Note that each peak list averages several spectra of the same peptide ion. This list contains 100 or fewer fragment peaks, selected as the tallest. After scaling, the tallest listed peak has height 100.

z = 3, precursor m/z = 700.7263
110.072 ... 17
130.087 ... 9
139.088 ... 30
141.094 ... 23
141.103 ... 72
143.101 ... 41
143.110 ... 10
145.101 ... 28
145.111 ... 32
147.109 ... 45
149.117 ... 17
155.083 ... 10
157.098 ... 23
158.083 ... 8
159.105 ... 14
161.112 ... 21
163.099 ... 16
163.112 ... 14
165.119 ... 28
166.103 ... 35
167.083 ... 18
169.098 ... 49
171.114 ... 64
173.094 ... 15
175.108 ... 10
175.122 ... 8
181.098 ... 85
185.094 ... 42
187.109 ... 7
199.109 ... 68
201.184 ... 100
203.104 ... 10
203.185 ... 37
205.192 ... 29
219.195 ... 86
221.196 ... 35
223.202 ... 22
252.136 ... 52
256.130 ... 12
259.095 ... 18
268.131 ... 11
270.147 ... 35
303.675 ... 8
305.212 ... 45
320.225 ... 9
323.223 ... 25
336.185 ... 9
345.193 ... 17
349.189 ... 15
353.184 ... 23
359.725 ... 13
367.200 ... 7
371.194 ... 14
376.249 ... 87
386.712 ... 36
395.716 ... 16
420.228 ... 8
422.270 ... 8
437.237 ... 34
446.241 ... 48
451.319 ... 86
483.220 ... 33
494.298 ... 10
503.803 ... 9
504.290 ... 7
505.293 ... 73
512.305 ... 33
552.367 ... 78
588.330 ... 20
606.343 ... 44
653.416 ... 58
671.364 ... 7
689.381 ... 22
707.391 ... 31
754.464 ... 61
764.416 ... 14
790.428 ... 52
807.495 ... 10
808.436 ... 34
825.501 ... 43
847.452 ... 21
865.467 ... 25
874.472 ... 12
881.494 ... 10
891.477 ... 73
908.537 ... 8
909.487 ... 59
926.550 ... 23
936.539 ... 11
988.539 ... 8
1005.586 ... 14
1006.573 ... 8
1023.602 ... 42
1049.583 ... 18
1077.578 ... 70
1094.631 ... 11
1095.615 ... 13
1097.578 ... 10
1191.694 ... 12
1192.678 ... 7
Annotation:
y1: 451.319
y2: 552.367
y3: 653.416
y4: 754.464
y5: 825.501
y6: 926.550
y7: 1023.602
y7 2+: 512.305
y8: 1094.631
y9: 1191.694
b1: 376.249
b2: 505.293
b3: 606.343
b4: 707.391
b5: 808.436
b6: 909.487
b8: 1077.578
y5-H2O: 807.495
y6-H2O: 908.537
y7-H2O: 1005.586
b3-H2O: 588.330
b4-H2O: 689.381
b5-H2O: 790.428
b6-H2O: 891.477
a6: 881.494
a8: 1049.583
int(TPA-H2O): 252.136
int(TPA): 270.147
int(TPAP): 367.200
int(TTPA): 371.194
whole tag: 305.212
y7-H2O iso1: 1006.573
y9 iso1: 1192.678
Suggested sequence: [+304.2054]-AETTTTPAPTATTTK[+304.2054]
Conf.: high
Modified residues: an iTRAQ 8-plex tag on the N-terminus and an iTRAQ 8-plex tag on K15 | Calculated mass: 2099.1571 Da | Source protein: Acid shock protein (asr, P36560) | Position in protein: 22-36 | Organism: Escherichia coli

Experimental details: The sample originates from Escherichia coli. Fragmented using HCD.